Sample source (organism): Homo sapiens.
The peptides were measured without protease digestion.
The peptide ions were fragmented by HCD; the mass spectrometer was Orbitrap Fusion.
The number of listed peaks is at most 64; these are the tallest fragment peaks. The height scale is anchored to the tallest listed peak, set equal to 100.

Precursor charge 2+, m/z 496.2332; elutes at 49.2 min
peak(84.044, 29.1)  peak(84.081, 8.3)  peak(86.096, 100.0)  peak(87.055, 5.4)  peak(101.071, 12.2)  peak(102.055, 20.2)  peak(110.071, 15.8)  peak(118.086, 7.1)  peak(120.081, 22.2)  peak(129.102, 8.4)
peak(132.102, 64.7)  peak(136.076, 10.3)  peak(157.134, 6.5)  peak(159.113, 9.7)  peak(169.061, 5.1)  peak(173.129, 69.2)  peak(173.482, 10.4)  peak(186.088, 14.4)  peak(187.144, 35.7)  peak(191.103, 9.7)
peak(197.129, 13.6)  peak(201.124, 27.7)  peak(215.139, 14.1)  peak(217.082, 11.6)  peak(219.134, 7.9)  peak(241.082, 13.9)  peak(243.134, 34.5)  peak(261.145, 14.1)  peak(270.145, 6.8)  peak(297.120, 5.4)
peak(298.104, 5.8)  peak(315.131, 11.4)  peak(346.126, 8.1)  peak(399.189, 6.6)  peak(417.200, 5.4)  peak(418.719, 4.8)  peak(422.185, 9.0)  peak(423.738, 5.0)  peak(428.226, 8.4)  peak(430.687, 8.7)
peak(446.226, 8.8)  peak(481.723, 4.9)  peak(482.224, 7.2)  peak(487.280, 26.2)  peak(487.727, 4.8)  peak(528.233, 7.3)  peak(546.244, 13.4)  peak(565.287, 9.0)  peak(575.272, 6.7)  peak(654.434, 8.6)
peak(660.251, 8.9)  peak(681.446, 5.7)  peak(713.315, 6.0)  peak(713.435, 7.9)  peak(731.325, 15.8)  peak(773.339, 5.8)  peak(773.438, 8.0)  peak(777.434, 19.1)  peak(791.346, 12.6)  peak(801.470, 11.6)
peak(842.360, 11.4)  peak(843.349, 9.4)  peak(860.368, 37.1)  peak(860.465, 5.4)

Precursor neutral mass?
990.452 Da, i.e. (m/z − 1.00728) × 2.

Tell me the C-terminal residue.
Leucine or isoleucine, i.e. L/I.

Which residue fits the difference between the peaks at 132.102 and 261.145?
Subtraction gives 129.043, which matches the residue mass of glutamate (E) (129.043).

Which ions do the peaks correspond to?
132.10 [y1] | 261.15 [y2] | 446.23 [y4] | 575.27 [y5] | 791.35 [y7] | 201.12 [b2] | 417.20 [b4] | 546.24 [b5] | 731.33 [b7] | 860.37 [b8] | 243.13 [y2-H2O] | 773.34 [y7-H2O] | 270.15 [b3-H2O] | 399.19 [b4-H2O] | 528.23 [b5-H2O] | 713.32 [b7-H2O] | 842.36 [b8-H2O] | 843.35 [b8-NH3] | 173.13 [a2] | 487.73 [precursor-NH3++] | 186.09 [internal-GQ] | 217.08 [internal-SE] | 297.12 [internal-EGQ-H2O] | 315.13 [internal-EGQ] | 346.13 [internal-SEE] | 84.04 [immonium E-H2O] | 86.10 [immonium L/I] | 101.07 [immonium Q] | 102.06 [immonium E]

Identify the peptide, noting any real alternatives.
SLSEEGQEL
Confidence in the match: confident

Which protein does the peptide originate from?
E3 ubiquitin-protein ligase Mdm2 (MDM2, Q00987), residues 260 to 268.

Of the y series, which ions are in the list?
y1, y2, y4, y5 and y7.